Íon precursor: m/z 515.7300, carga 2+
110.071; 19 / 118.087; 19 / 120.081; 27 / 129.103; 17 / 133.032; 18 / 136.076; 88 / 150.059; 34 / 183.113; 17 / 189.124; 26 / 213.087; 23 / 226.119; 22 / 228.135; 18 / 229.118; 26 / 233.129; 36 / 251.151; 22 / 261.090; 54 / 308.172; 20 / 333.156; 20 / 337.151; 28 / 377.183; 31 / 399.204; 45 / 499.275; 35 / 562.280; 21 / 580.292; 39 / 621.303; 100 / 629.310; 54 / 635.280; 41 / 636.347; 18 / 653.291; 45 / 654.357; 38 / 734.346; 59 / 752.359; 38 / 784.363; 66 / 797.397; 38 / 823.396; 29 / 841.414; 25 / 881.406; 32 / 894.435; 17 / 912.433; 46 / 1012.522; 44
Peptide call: GHIEDTVEM
Certainty: 99%
Also possible: none close
Modified residues: none
Formula: C42H67N11O17S
Explained intensity: 25%
Backbone bonds with an ion: 4 of 8
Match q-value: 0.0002
From protein: Son of sevenless homolog 1 (SOS1, Q07889)
Residues: 261-269
Organism: Homo sapiens
Observed mass: 1029.445 Da
Ion assignments: y1 (150.06) | b3 (308.17) | b6 (653.29) | b7 (752.36) | b8 (881.41) | y2-H2O (261.09) | b6-H2O (635.28) | b7-H2O (734.35) | H immonium (110.07)

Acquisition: Sample species: Homo sapiens. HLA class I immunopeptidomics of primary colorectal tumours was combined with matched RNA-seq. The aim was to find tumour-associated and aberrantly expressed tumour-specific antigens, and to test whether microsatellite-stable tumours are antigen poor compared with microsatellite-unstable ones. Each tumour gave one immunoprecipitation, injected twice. The sample: material: primary tumor tissue (colon); clinical group: colorectal adenocarcinoma; extract: HLA class I peptides (W6/32 immunoprecipitation). Which protease was used? None; the peptides were measured undigested. MS/MS acquired on Orbitrap Ascend.